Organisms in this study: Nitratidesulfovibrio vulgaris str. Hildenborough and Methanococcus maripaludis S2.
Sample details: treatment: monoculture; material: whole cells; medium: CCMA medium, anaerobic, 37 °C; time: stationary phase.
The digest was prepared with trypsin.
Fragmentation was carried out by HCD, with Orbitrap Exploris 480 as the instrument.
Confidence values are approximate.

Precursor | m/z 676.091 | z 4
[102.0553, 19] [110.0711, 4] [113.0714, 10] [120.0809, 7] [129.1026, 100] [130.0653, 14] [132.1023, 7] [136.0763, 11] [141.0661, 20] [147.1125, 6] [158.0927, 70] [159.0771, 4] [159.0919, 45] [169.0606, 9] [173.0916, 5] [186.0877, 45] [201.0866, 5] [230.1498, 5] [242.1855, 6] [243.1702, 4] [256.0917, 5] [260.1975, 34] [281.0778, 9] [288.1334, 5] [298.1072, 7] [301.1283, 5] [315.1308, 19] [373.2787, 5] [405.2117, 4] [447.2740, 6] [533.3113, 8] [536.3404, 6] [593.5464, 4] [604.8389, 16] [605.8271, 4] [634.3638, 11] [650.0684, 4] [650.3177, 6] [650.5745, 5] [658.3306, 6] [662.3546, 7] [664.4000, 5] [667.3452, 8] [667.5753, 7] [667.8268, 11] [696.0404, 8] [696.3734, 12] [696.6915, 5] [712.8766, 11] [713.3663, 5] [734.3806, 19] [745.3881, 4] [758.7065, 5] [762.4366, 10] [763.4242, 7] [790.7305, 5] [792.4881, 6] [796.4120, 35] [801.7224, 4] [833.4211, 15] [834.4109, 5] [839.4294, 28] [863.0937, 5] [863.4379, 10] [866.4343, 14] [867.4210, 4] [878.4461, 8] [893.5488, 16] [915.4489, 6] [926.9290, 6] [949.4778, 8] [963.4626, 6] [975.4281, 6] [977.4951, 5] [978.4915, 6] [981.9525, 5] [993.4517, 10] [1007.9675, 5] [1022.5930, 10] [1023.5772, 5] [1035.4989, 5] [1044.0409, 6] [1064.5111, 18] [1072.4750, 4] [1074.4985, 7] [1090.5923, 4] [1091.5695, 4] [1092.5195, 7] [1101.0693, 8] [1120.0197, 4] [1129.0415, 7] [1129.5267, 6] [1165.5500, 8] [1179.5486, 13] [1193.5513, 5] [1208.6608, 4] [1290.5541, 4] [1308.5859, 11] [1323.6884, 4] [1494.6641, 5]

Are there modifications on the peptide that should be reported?
No, none to report.

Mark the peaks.
y1 +I 132.1023 | y2 +K 260.1975 | y3 +L 373.2787 | y4 +Y 536.3404 | y5 +Q 664.4000 | y6 +K 792.4881 | y7 +T 893.5488 | y7 2+ 447.2740 | y8 +E 1022.5930 | y9 +W 1208.6608 | y9 2+ 604.8389 | y10 +D 1323.6884 | y10 2+ 662.3546 | y11 2+ +T 712.8766 | y17 3+ 696.0404 | y18 2+ +D 1101.0693 | y18 3+ 734.3806 | y19 3+ +W 796.4120 | y20 3+ +E 839.4294 | y21 3+ +A 863.0937 | b2 +NA 186.0877 | b3 +E 315.1308 | y2-H2O 242.1855 | y2-NH3 243.1702 | b2-NH3 169.0606 | b3-NH3 298.1072 | b18-H2O 2+ 1074.4985 | a2 158.0927 | int. TA 173.0916 | int. AE 201.0866 | int. TK 230.1498 | int. QYL 405.2117 | int. KQYL 533.3113 | Imm-E 102.0553 | Imm-F 120.0809 | Imm-Y 136.0763 | Imm-W 159.0919 | y17 3+ iso1 696.3734

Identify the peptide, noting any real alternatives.
NAEWDSFRTAVTDWETKQYLKI
Posterior probability: 99%

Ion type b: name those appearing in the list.
b2 and b3.

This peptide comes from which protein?
Glutamine synthetase (glnA, O59648, Methanococcus maripaludis), residues 425 to 446.

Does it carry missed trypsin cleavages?
Number missed: 3, directly after R8, K17 and K21.